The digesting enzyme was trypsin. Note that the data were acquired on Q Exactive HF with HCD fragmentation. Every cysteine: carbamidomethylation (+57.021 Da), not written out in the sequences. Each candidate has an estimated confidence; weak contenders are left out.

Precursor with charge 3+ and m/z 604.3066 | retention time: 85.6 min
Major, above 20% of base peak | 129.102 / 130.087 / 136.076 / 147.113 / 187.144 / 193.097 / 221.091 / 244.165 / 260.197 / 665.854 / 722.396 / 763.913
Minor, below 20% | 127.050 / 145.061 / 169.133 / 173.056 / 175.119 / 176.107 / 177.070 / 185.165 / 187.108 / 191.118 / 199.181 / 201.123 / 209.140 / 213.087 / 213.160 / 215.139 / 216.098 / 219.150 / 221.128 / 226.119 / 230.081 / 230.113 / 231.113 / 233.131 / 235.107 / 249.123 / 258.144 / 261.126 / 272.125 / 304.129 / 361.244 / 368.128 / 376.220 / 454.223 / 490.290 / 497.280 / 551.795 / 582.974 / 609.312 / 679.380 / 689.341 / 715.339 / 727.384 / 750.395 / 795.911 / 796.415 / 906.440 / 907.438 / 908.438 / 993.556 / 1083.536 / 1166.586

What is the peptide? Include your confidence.
GYM(+15.99)LLDRENNVETLK [firm]

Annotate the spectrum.
129.10 = y1-H2O, 130.09 = y1-NH3, 136.08 = imm Y, 147.11 = y1, 187.14 = internal TL-CO, 193.10 = a2, 215.14 = internal TL, 221.09 = b2, 233.13 = internal M(+15.99)L-CO, 260.20 = y2, 261.13 = internal M(+15.99)L, 304.13 = b3-CH4SO, 361.24 = y3, 368.13 = b3, 490.29 = y4, 551.80 = y9++, 582.97 = p-CH4SO+++, 609.31 = y10++, 665.85 = y11++, 722.40 = y12++, 763.91 = y13-CH4SO++, 795.91 = y13++, 796.42 = y13++ 13C

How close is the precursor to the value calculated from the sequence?
That is an error of +2.7 ppm, since the calculated m/z is 604.3050.

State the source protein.
Fatty acid synthase (fasn-1, P91871, Caenorhabditis elegans), residues 504 to 518.

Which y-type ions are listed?
y1, y2, y3, y4, y9, y10, y11, y12 and y13.